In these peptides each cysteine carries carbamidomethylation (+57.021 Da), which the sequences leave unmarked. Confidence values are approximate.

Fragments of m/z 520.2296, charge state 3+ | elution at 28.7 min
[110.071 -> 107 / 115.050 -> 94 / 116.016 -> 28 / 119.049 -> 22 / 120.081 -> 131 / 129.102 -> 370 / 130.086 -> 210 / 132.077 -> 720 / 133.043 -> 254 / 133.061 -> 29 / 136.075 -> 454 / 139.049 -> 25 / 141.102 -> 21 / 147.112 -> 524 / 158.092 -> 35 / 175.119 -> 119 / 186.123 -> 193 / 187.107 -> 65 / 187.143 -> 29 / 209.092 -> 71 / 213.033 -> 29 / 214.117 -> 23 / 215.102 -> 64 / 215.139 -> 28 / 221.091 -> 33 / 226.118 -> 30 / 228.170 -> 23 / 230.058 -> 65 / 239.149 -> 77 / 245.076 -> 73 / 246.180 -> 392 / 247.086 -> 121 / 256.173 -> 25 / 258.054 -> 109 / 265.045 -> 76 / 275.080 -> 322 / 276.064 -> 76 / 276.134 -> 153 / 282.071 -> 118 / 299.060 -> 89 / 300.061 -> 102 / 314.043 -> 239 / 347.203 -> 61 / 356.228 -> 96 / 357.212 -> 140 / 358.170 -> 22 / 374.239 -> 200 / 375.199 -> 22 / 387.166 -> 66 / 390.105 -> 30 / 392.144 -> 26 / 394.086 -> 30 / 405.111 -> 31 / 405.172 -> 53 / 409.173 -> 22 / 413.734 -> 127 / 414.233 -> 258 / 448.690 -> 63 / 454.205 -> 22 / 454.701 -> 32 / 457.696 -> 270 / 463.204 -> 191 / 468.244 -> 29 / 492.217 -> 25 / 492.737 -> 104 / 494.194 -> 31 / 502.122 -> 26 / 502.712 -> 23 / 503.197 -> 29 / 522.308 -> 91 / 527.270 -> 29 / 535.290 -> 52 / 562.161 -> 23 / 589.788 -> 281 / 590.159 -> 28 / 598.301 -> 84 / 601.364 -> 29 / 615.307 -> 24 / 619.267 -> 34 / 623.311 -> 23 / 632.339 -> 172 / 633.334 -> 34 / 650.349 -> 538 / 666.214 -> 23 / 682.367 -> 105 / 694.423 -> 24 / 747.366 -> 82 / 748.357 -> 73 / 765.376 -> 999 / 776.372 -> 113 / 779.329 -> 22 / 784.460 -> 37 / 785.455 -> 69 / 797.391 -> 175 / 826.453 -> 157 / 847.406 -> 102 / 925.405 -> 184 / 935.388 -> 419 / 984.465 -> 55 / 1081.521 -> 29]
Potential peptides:
  YGCPPHAGGGIGMER | 75%
Annotation:
* 136.08 = Y immonium
* 589.79 = y12++
* 133.04 = C(cam) immonium
* 175.12 = y1+
* 776.37 = y8+
* 110.07 = H immonium
* 492.74 = y10++
* 847.41 = y9+
* 984.47 = y10+
* 158.09 = y1-NH3+
* 619.27 = b13-H2O++
* 221.09 = b2+
* 1081.52 = y11+
* 492.22 = y4+

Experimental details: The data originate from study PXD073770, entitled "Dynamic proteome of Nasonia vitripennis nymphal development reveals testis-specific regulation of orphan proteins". Sample source (organism): Nasonia vitripennis. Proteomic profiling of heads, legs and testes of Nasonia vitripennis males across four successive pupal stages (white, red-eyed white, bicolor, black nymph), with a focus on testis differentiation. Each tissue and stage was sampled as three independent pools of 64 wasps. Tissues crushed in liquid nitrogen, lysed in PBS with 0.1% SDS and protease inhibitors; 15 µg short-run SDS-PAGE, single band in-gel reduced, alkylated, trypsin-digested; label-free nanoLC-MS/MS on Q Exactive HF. The proteins were cleaved with trypsin. Spectra were acquired on Q Exactive HF.